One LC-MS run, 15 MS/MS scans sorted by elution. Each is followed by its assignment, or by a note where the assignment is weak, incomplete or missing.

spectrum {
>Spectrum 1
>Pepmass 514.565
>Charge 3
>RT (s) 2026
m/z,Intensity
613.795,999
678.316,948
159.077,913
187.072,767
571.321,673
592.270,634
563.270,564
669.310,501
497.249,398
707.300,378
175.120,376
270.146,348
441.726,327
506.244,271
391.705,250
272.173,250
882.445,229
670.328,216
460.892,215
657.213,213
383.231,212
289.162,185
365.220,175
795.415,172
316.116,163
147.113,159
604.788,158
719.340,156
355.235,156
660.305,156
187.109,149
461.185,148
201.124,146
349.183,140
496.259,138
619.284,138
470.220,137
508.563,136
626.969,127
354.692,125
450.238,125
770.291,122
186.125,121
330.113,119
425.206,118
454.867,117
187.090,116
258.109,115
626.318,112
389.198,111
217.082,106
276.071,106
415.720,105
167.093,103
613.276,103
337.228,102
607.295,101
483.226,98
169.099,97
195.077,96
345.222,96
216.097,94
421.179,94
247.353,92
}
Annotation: {"175.120": "y1", "345.222": "y3", "571.321": "y5", "354.692": "y6²⁺", "795.415": "y7", "882.445": "y8", "441.726": "y8²⁺", "506.244": "y9²⁺", "563.270": "y10²⁺", "613.795": "y11²⁺", "678.316": "y12²⁺", "187.072": "b2", "316.116": "b3", "604.788": "y11-H2O²⁺", "669.310": "y12-H2O²⁺", "159.077": "a2", "508.563": "parent-H2O³⁺", "216.097": "int TN", "217.082": "int ES"}
Best hit: DAETNESSHPEGIR (near certain)
Formula: C61H96N20O27; Measured neutral mass: 1540.673 Da; Order taken from the database: D1-A2, P10-E11, G12-I13

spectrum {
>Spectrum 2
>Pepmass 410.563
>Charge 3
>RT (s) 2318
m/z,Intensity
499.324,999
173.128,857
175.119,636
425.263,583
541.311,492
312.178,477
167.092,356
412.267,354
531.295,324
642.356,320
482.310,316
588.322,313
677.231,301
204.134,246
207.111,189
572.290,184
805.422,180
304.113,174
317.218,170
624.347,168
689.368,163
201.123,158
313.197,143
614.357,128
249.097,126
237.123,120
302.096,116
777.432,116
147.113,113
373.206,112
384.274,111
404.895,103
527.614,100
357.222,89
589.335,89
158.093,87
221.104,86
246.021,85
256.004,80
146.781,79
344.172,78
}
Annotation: {"175.119": "y1", "312.178": "y2", "425.263": "y3", "588.322": "y4", "689.368": "y5", "313.197": "b2", "412.267": "b3", "541.311": "b4", "642.356": "b5", "805.422": "b6", "158.093": "y1-NH3", "624.347": "b5-H2O", "384.274": "a3", "404.895": "parent-NH3³⁺"}
Best hit: [+57.0215]-RVVETYIHR (toss-up)
Measured neutral mass: 1228.667 Da

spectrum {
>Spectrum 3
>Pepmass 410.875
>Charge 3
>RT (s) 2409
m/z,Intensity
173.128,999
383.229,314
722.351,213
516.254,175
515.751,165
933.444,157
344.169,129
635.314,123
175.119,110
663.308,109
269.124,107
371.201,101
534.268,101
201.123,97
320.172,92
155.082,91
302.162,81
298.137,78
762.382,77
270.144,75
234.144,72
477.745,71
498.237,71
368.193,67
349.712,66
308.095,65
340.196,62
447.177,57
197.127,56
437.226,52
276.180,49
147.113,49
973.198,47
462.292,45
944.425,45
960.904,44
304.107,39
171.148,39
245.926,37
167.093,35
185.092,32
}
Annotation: {"147.113": "y1", "234.144": "y2", "371.201": "y3", "534.268": "y4", "663.308": "y5", "762.382": "y6", "933.444": "y8", "515.751": "y9²⁺", "344.169": "y9³⁺", "201.123": "b2", "516.254": "y4-H2O", "173.128": "a2", "155.082": "int PG", "269.124": "int PGN", "368.193": "int PGNV"}
Best hit: SIPGNVEYHSK (near certain)
Formula: C54H83N15O18; Measured neutral mass: 1229.603 Da; Order taken from the database: S1-I2, G4-N5

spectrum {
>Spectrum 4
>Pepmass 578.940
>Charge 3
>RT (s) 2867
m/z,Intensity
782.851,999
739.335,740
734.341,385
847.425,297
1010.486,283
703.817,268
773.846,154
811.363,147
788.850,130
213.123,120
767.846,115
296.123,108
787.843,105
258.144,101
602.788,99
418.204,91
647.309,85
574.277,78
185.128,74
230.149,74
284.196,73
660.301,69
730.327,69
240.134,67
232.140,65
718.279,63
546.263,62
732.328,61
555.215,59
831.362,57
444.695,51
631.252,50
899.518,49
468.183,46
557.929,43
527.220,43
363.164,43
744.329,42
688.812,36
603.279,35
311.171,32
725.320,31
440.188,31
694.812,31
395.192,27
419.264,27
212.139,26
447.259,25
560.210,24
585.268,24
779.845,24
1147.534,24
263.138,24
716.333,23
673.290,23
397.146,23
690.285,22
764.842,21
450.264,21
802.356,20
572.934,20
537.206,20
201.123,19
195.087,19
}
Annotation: {"232.140": "y2", "418.204": "y4", "546.263": "y5", "647.309": "y6", "734.341": "y7", "847.425": "y8", "1010.486": "y9", "574.277": "y10²⁺", "602.788": "y11²⁺", "660.301": "y12²⁺", "703.817": "y13²⁺", "739.335": "y14²⁺", "782.851": "y15²⁺", "258.144": "b2", "725.320": "b7", "363.164": "b7²⁺", "444.695": "b8²⁺", "716.333": "y7-H2O", "694.812": "y13-H2O²⁺", "730.327": "y14-H2O²⁺", "773.846": "y15-H2O²⁺", "240.134": "b2-H2O", "311.171": "b3-H2O", "230.149": "a2", "572.934": "parent-H2O³⁺", "195.087": "int GH", "201.123": "int IS", "397.146": "int SDGH"}
Best hit: [+57.0215]-LSASDGHYISTQGEGR (toss-up)
Measured neutral mass: 1733.798 Da

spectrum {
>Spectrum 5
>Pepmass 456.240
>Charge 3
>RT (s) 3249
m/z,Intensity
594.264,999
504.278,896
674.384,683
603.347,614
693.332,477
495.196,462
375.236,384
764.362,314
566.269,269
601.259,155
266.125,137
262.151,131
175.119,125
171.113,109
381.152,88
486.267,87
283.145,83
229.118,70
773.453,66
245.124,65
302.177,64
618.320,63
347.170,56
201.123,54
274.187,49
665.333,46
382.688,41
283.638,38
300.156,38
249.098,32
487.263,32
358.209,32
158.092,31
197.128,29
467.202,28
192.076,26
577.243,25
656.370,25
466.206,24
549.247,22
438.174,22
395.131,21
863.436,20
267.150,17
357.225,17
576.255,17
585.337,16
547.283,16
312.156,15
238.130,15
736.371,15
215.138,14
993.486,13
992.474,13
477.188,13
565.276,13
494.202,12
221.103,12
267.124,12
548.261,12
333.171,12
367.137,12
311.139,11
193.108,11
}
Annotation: {"175.119": "y1", "262.151": "y2", "375.236": "y3", "504.278": "y4", "603.347": "y5", "302.177": "y5²⁺", "674.384": "y6", "773.453": "y7", "266.125": "b2", "381.152": "b3", "438.174": "b4", "495.196": "b5", "594.264": "b6", "693.332": "b7", "347.170": "b7²⁺", "382.688": "b8²⁺", "863.436": "b9", "992.474": "b10", "158.092": "y1-NH3", "245.124": "y2-NH3", "357.225": "y3-H2O", "358.209": "y3-NH3", "486.267": "y4-H2O", "585.337": "y5-H2O", "656.370": "y6-H2O", "477.188": "b5-H2O", "576.255": "b6-H2O", "238.130": "a2", "467.202": "a5", "566.269": "a6", "665.333": "a7", "171.113": "int VA", "201.123": "int LS", "229.118": "int VE", "300.156": "int AVE", "367.137": "int HDGG", "993.486": "b10 isotope"}
Best hit: [+57.0215]-AHDGGVVAVELSR (toss-up); AH[+57.0215]DGGVVAVELSR (long shot)
Too few site-determining ions to place the modification firmly.
Measured neutral mass: 1365.698 Da

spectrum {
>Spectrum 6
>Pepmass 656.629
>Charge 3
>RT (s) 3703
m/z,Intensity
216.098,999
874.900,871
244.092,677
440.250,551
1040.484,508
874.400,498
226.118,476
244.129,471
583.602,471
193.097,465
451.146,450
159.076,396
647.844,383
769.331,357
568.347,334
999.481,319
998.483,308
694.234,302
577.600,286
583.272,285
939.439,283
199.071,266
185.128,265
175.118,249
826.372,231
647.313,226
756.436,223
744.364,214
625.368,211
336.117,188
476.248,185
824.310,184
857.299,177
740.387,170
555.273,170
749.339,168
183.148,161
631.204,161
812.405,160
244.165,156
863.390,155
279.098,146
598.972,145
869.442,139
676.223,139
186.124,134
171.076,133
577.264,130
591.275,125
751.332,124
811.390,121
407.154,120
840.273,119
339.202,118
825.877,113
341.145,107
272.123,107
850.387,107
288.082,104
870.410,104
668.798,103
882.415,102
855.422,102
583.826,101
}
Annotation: {"175.118": "y1", "476.248": "y4", "591.275": "y5", "749.339": "y7", "850.387": "y8", "769.331": "y14²⁺", "825.877": "y15²⁺", "874.400": "y16²⁺", "583.272": "y16³⁺", "193.097": "a2", "583.602": "y16³⁺ isotope", "874.900": "y16²⁺ isotope"}
Best hit: GYPISDH[+57.0215]GSFTGTDVSDR (long shot)
Measured neutral mass: 1966.865 Da

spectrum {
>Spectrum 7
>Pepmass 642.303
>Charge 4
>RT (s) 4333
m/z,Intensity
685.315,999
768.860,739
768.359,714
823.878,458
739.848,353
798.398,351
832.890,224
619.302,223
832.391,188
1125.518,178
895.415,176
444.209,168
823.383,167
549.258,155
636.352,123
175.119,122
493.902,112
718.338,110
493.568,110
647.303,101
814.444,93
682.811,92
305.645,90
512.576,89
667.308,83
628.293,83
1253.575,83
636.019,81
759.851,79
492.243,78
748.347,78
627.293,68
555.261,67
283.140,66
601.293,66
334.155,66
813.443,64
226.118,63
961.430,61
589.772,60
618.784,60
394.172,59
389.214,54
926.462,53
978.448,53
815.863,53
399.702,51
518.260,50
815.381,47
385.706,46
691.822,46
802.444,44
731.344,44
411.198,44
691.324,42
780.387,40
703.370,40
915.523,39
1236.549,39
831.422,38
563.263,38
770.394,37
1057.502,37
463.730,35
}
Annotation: none
Best hit: no reliable match
Measured neutral mass: 2565.183 Da

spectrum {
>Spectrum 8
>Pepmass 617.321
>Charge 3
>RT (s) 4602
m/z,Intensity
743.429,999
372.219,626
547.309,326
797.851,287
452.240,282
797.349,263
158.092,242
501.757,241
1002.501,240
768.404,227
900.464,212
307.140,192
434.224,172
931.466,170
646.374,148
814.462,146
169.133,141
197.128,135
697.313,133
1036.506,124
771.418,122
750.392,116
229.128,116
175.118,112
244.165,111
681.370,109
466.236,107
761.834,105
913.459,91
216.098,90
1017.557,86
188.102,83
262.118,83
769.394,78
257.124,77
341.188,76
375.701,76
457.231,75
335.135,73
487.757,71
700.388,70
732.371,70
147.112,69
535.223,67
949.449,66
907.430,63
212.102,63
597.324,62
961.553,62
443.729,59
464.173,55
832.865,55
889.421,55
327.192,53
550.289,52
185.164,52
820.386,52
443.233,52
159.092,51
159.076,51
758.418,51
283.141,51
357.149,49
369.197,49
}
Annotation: {"147.112": "y1", "434.224": "y4", "547.309": "y5", "646.374": "y6", "743.429": "y7", "372.219": "y7²⁺", "814.462": "y8", "597.324": "int PVISAE"}
Best hit: IH[+57.0215]FMLSSYAPVISAEK (long shot); [+57.0215]-IHFMLSSYAPVISAEK (long shot)
Too few site-determining ions to place the modification firmly.
Measured neutral mass: 1848.941 Da

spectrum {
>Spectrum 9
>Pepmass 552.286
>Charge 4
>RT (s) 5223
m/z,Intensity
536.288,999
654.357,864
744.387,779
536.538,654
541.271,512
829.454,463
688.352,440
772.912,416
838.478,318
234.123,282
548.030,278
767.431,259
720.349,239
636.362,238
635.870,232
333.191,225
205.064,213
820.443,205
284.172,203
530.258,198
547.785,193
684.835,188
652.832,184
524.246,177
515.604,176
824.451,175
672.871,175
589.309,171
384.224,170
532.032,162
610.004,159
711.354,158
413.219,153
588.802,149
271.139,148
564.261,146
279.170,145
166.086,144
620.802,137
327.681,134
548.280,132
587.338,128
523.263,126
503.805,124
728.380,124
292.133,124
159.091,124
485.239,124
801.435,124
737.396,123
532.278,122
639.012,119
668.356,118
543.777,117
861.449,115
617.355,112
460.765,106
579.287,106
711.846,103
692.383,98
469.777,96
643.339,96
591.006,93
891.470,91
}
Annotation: {"284.172": "y2", "413.219": "y3", "541.271": "y4", "271.139": "y4²⁺", "654.357": "y5", "327.681": "y5²⁺", "767.431": "y6", "384.224": "y6²⁺", "838.478": "y7", "672.871": "y11²⁺", "737.396": "y12²⁺", "772.912": "y13²⁺", "515.604": "y13³⁺", "829.454": "y14²⁺", "591.006": "y15³⁺", "610.004": "y16³⁺", "639.012": "y17³⁺", "205.064": "b2", "564.261": "b11²⁺", "620.802": "b12²⁺", "684.835": "b13²⁺", "720.349": "b14²⁺", "523.263": "y4-H2O", "524.246": "y4-NH3", "728.380": "y12-H2O²⁺", "820.443": "y14-H2O²⁺", "485.239": "b6-CH4SO", "536.288": "parent-CH4SO⁴⁺", "547.785": "parent-H2O⁴⁺", "548.030": "parent-NH3⁴⁺", "536.538": "parent-CH4SO⁴⁺ isotope", "548.280": "parent-NH3⁴⁺ isotope"}
Best hit: M[+15.9949]GSSGILAEHQLQALLQEHK (near certain)
Formula: C94H156N28O31S; Measured neutral mass: 2205.115 Da; Order taken from the database: M1-G2, H10-Q11, H19-K20

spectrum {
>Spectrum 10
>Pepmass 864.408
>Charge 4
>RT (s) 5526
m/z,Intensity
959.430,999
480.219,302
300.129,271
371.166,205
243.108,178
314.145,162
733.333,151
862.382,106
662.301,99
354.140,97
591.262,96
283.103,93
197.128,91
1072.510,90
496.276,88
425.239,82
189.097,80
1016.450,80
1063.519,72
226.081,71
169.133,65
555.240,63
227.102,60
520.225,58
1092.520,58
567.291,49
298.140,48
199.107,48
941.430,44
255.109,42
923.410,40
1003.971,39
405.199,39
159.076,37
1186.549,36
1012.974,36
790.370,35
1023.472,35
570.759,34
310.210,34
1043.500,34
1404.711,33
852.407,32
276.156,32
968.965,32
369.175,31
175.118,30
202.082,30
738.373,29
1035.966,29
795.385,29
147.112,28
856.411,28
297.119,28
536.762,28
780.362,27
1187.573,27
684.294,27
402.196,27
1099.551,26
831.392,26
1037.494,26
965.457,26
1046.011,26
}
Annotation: {"147.112": "y1", "276.156": "y2", "405.199": "y3", "520.225": "y4", "591.262": "y5", "662.301": "y6", "733.333": "y7", "862.382": "y8", "959.430": "y9", "480.219": "y9²⁺", "1072.510": "y10", "536.762": "y10²⁺", "1186.549": "y11", "831.392": "y24³⁺", "300.129": "b2", "371.166": "b3", "567.291": "b5", "795.385": "b7", "968.965": "b18²⁺", "941.430": "y9-H2O", "283.103": "b2-NH3", "354.140": "b3-NH3", "1003.971": "b19-NH3²⁺", "159.076": "int SA", "169.133": "int PV-CO", "197.128": "int PV", "199.107": "int PE-CO", "202.082": "int SN", "227.102": "int PE", "298.140": "int PEA", "310.210": "int PVL", "369.175": "int PEAA", "402.196": "int SSNL", "425.239": "int PVLD", "496.276": "int PVLDA", "555.240": "int PEAAAD"}
Best hit: [+57.0215]-NQAPVLDAPFANHLGNGYSASSNLPEAAADEEK (toss-up); NQAPVLDAPFANH[+57.0215]LGNGYSASSNLPEAAADEEK (long shot)
Too few site-determining ions to place the modification firmly.
Measured neutral mass: 3453.603 Da

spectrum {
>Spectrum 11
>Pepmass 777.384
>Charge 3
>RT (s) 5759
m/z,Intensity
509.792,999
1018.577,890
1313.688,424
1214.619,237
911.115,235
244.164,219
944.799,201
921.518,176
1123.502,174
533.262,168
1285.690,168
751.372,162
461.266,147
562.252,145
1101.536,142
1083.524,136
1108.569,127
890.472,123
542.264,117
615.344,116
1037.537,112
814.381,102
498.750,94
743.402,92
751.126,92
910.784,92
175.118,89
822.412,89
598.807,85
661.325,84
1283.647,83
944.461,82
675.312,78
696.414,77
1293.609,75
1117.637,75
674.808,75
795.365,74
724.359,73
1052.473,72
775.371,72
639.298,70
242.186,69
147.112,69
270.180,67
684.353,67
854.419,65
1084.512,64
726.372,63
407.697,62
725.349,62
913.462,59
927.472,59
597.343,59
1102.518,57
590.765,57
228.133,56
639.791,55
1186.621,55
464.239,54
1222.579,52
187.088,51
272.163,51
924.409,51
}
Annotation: {"147.112": "y1", "244.164": "y2", "615.344": "y6", "743.402": "y7", "890.472": "y8", "1037.537": "y9", "1108.569": "y10", "795.365": "b8", "1052.473": "b11", "1123.502": "b12", "562.252": "b12²⁺", "1222.579": "b13", "1293.609": "b14", "597.343": "y6-H2O", "726.372": "y7-NH3", "1083.524": "b22-H2O²⁺"}
Best hit: LDGDGHISGAEAVAFFQGSNLPK (very likely)
Formula: C103H156N28O34; Measured neutral mass: 2329.130 Da; Order taken from the database: L1-S8, G9-E11, G18-L21

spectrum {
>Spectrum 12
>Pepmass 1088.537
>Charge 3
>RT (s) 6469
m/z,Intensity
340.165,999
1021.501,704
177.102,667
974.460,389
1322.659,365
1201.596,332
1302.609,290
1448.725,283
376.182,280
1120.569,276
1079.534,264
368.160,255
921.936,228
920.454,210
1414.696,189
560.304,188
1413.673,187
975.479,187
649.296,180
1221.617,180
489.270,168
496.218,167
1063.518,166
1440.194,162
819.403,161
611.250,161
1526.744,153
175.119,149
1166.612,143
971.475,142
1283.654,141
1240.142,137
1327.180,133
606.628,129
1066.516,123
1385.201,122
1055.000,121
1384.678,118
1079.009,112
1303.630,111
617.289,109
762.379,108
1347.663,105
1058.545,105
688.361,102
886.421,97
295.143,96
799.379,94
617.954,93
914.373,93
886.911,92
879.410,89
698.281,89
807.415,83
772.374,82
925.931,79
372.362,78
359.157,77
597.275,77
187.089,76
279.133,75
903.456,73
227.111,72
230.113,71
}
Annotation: {"376.182": "y3", "489.270": "y4", "560.304": "y5", "688.361": "y6", "819.403": "y7", "920.454": "y8", "1021.501": "y9", "1120.569": "y10", "1221.617": "y11", "1322.659": "y12", "1166.612": "y22²⁺", "1240.142": "y23²⁺", "1283.654": "y24²⁺", "1327.180": "y25²⁺", "1384.678": "y26²⁺", "1448.725": "y27²⁺", "368.160": "b2", "496.218": "b3", "611.250": "b4", "698.281": "b5", "1302.609": "b10", "886.421": "b15²⁺", "921.936": "b16²⁺", "971.475": "b17²⁺", "359.157": "y3-NH3", "1440.194": "y27-NH3²⁺", "914.373": "b7-H2O", "1063.518": "b19-H2O²⁺", "177.102": "a1", "340.165": "a2", "230.113": "int TGA"}
Best hit: [+57.0215]-FYQDSSFLTRPDVTGAVTTVTTMQAINDK (likely)
Measured neutral mass: 3262.589 Da

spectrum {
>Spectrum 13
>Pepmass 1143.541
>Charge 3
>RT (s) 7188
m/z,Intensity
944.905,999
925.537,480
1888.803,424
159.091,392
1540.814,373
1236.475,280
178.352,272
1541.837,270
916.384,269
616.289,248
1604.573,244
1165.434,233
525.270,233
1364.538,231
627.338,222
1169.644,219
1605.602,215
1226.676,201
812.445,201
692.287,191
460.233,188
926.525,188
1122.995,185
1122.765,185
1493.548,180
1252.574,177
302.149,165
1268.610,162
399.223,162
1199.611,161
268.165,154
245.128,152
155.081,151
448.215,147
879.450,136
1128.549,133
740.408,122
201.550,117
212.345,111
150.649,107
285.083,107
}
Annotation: {"448.215": "y3", "692.287": "y5", "1165.434": "y8", "1236.475": "y9", "1364.538": "y11", "1888.803": "y16", "944.905": "y16²⁺", "812.445": "b8", "925.537": "b9", "1169.644": "b11", "1226.676": "b12", "1540.814": "b14", "155.081": "int PG", "245.128": "int PF", "268.165": "int PGI", "302.149": "int PFG", "399.223": "int PTSL", "525.270": "int PGIQE", "616.289": "int PFGWQ", "627.338": "int PTSLVE", "159.091": "imm. W"}
Best hit: GKPTSLVELPFGWQPGIQEGAAD[+57.0215]WDEDWDK (long shot); GKPTSLVELPFGWQPGIQEGAADWD[+57.0215]EDWDK (long shot)
Too few site-determining ions to place the modification firmly.
Measured neutral mass: 3427.601 Da

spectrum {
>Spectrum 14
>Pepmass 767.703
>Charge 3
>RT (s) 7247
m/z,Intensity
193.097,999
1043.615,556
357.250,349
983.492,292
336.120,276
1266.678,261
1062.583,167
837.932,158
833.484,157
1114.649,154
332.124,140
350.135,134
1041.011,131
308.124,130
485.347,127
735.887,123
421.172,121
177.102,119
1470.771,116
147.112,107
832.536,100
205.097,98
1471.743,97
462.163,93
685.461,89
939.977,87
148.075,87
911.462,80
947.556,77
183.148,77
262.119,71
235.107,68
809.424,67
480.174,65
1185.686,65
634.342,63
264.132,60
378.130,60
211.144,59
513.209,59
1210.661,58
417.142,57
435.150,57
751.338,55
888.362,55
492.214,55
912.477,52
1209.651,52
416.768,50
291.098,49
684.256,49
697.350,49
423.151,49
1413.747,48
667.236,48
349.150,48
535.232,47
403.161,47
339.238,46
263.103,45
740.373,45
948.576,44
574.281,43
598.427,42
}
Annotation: {"147.112": "y1", "357.250": "y3", "485.347": "y4", "598.427": "y5", "685.461": "y6", "832.536": "y7", "416.768": "y7²⁺", "947.556": "y8", "1062.583": "y9", "1209.651": "y10", "1266.678": "y11", "1413.747": "y12", "1470.771": "y13", "735.887": "y13²⁺", "809.424": "y14²⁺", "837.932": "y15²⁺", "911.462": "y16²⁺", "939.977": "y17²⁺", "983.492": "y18²⁺", "1041.011": "y19²⁺", "336.120": "b2", "423.151": "b3", "480.174": "b4", "684.256": "b6", "888.362": "b8", "339.238": "y3-H2O", "462.163": "b4-H2O", "193.097": "a1", "308.124": "a2", "177.102": "int GF-CO", "183.148": "int PI-CO", "205.097": "int GF", "211.144": "int PI", "235.107": "int FS", "262.119": "int GFG", "263.103": "int FD", "332.124": "int DFS-H2O", "349.150": "int SGFG", "350.135": "int DFS", "378.130": "int FDD", "435.150": "int GFDD", "1210.661": "y10 isotope"}
Best hit: [+57.0215]-YDSGFGFGFGFDDFSIKPIK (likely)
Measured neutral mass: 2300.087 Da

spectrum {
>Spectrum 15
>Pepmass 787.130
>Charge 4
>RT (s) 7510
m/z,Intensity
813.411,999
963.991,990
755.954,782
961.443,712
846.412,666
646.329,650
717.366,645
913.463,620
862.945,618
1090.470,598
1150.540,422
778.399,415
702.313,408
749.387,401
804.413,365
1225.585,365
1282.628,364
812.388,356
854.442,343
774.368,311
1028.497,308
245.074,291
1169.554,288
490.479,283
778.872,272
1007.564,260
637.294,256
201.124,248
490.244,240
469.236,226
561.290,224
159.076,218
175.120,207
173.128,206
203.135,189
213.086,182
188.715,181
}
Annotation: {"175.120": "y1", "854.442": "y7", "1169.554": "y9", "1282.628": "y10", "813.411": "y13²⁺", "862.945": "y14²⁺", "913.463": "y15²⁺", "963.991": "y16²⁺", "1028.497": "y17²⁺", "1150.540": "y19²⁺", "646.329": "b5", "717.366": "b6", "846.412": "b7", "961.443": "b8", "1090.470": "b9", "804.413": "y13-H2O²⁺", "702.313": "b12-H2O²⁺", "173.128": "int TV-CO", "201.124": "int TV", "245.074": "int ED"}
Best hit: RFEVNAEDEETTVETILE[+57.0215]EATQEIHR (long shot); RFEVNAEDEETTVETILEE[+57.0215]ATQEIHR (long shot); RFEVNAEDEETTVETILEEATQEIH[+57.0215]R (long shot)
Too few site-determining ions to place the modification firmly.
Measured neutral mass: 3144.491 Da

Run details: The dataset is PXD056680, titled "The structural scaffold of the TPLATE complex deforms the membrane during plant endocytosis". The sample was prepared from Arabidopsis thaliana. Digest: trypsin.